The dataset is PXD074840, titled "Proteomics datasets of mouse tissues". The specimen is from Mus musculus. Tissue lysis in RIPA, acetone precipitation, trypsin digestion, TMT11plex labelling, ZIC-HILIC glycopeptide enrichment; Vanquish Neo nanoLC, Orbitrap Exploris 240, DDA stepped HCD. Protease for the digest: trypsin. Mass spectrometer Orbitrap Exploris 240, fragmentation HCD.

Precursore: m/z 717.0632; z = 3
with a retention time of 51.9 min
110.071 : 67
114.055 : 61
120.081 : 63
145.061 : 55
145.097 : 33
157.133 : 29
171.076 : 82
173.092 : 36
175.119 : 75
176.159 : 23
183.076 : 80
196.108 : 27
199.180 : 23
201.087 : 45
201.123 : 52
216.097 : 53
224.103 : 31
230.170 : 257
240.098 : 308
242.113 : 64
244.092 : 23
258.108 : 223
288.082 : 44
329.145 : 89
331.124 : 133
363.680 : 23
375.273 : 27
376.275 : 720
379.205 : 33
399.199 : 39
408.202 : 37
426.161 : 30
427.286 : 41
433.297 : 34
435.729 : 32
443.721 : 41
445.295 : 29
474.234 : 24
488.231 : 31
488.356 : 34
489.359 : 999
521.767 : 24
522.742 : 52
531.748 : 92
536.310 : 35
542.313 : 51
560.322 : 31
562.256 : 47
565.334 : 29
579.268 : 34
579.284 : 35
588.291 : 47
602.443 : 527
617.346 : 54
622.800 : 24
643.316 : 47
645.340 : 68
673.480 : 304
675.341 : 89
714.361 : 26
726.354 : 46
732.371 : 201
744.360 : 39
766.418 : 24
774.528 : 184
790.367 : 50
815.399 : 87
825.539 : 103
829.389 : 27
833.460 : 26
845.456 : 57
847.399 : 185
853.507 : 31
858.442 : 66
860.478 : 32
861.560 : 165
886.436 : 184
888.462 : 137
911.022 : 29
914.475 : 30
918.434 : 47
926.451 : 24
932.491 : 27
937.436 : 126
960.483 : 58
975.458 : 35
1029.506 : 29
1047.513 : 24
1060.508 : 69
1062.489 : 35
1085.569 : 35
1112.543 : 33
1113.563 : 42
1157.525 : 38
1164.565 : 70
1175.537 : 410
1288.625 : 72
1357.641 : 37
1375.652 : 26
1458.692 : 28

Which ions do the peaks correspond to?
y1 +K(+229.16) at 376.28, y2 +L at 489.36, y3 +I at 602.44, y4 +A at 673.48, y5 +T at 774.53, y6 +S at 861.56, y12(2+) at 853.51, y13(2+) +D at 911.02, b1 +(+42.01)-A at 114.06, b2 +S at 201.09, b3 +G at 258.11, b4 +A at 329.15, b7 +DSK(+229.16) at 888.46, b9 +GD at 1060.51, b10 +D at 1175.54, b11 +L at 1288.63, b12 +S at 1375.65, b2-18 at 183.08, b3-18 at 240.10, b5-18 at 426.16, b7-18(2+) at 435.73, b10-18 at 1157.53, b10-18(2+) at 579.27, b12-18 at 1357.64, b13-18 at 1458.69, a2 at 173.09, SG internal at 145.06, LS internal at 201.12, SGA internal at 216.10, GAD internal at 244.09, GDD internal at 288.08, SGAD internal at 331.12, SK(+229.16)-18 internal at 427.29, SK(+229.16) internal at 445.30, DSK(+229.16)-18 internal at 542.31, DSK(+229.16) internal at 560.32, DSK(+229.16)G internal at 617.35, K(+229.16)GDD internal at 645.34, cleaved tag at 230.17

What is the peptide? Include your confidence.
(+42.01)-ASGADSK(+229.16)GDDLSTAILK(+229.16) [0.99]